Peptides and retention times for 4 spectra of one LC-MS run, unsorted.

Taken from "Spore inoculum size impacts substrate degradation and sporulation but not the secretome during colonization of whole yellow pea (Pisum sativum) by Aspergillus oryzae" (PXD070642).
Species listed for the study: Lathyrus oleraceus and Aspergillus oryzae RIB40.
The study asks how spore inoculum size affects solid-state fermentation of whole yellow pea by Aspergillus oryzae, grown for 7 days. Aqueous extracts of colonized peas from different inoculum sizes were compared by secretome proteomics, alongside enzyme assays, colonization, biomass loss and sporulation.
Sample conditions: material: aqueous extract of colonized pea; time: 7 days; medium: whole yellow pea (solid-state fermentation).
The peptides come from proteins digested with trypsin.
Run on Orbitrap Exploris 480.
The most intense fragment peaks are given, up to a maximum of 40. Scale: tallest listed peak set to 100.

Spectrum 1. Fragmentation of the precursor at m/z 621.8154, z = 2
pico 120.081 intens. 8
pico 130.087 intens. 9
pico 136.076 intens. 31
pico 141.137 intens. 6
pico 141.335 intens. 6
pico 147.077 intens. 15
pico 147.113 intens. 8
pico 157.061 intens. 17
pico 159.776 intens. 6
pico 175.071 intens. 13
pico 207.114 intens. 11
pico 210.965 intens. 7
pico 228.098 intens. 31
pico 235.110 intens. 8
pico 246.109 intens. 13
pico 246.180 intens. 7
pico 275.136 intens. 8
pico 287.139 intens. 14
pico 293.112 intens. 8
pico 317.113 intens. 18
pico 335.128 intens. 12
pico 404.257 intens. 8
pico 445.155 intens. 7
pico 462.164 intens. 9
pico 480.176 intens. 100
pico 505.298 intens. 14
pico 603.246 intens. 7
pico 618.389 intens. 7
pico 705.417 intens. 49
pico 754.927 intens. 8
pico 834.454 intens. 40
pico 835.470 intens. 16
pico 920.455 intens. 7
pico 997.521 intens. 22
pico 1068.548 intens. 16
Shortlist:
- SSAYESLTSAVK	99%
Peak annotations:
705.417 y(7)
834.454 y(8)
228.098 b(3)-H2O
136.076 imm Y
997.521 y(9)
157.061 b(2)-H2O
1068.548 y(10)
147.077 a(2)
505.298 y(5)
175.071 b(2)
246.109 b(3)
207.114 int. AY-CO
130.087 y(1)-NH3
147.113 y(1)
293.112 int. YE
235.110 int. AY
404.257 y(4)
618.389 y(6)
246.180 y(2)
Eluted at 44.4 min

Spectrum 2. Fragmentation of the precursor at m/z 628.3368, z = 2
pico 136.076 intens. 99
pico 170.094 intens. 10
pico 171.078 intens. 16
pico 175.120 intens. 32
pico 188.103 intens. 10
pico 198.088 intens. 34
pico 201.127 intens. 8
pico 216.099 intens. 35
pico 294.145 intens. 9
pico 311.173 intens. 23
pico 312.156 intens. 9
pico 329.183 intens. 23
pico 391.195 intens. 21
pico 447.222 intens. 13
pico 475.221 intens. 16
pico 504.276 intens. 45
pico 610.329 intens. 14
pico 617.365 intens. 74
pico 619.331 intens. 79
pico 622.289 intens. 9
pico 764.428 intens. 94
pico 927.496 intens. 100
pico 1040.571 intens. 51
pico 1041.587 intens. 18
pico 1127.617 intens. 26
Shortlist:
- QSIYFLLTDR	99%
Peak annotations:
927.496 y(7)
136.076 imm Y
764.428 y(6)
619.331 p-H2O(2+)
617.365 y(5)
504.276 y(4)
216.099 b(2)
198.088 b(2)-H2O
175.120 y(1)
1127.617 y(9)
311.173 b(3)-H2O
329.183 b(3)
391.195 y(3)
475.221 b(4)-NH3
188.103 a(2)
312.156 b(3)-NH3
622.289 b(5)-NH3
Eluted at 71.9 min

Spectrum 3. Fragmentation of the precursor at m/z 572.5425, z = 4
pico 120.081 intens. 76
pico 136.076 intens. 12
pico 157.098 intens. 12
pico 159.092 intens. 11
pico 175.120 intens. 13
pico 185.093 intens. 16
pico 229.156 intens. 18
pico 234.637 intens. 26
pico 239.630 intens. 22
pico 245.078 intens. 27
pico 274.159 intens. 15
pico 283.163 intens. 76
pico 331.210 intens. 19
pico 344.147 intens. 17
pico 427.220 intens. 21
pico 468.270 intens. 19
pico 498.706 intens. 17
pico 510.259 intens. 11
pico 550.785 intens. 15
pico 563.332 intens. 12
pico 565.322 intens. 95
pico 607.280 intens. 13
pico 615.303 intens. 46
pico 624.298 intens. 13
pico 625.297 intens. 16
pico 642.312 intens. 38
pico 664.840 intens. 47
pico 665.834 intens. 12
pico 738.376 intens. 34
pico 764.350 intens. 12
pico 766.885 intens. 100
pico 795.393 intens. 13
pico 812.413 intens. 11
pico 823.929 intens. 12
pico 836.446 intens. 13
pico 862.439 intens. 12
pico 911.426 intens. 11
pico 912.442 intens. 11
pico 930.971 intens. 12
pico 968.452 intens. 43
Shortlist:
- PSLETNIGFVETYRDPHGVR	99%
Peak annotations:
766.885 y(13)(2+)
565.322 y(5)
283.163 y(5)(2+)
120.081 imm F
664.840 y(11)(2+)
615.303 y(10)(2+)
642.312 b(6)
738.376 y(12)(2+)
234.637 y(4)(2+)
427.220 b(4)
468.270 y(4)
331.210 y(3)
185.093 b(2)
550.785 y(9)(2+)
175.120 y(1)
795.393 b(8)-NH3
624.298 b(6)-H2O
836.446 y(7)
157.098 a(2)
136.076 imm Y
930.971 y(16)(2+)
510.259 b(5)-H2O
812.413 b(8)
Eluted at 53.4 min

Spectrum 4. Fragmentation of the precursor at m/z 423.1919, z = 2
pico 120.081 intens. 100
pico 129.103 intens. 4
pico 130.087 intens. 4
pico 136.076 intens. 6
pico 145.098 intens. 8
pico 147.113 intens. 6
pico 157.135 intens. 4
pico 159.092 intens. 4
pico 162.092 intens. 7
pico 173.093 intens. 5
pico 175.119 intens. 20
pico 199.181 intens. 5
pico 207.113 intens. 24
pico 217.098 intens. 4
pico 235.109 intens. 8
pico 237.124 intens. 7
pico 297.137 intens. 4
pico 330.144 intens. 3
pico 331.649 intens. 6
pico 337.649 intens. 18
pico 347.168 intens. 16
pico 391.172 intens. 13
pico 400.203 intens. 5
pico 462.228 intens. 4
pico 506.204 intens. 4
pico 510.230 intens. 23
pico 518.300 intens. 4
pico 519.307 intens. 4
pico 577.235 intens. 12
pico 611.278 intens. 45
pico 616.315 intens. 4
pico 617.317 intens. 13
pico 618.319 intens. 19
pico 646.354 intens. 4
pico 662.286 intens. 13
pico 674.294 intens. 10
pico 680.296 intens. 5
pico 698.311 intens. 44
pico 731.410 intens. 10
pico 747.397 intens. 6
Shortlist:
- FSTYGDR	99%
Peak annotations:
120.081 imm F
611.278 y(5)
698.311 y(6)
207.113 a(2)
510.230 y(4)
175.119 y(1)
347.168 y(3)
235.109 b(2)
136.076 imm Y
680.296 y(6)-H2O
297.137 y(5)-H2O(2+)
217.098 b(2)-H2O
330.144 y(3)-NH3
Eluted at 22.9 min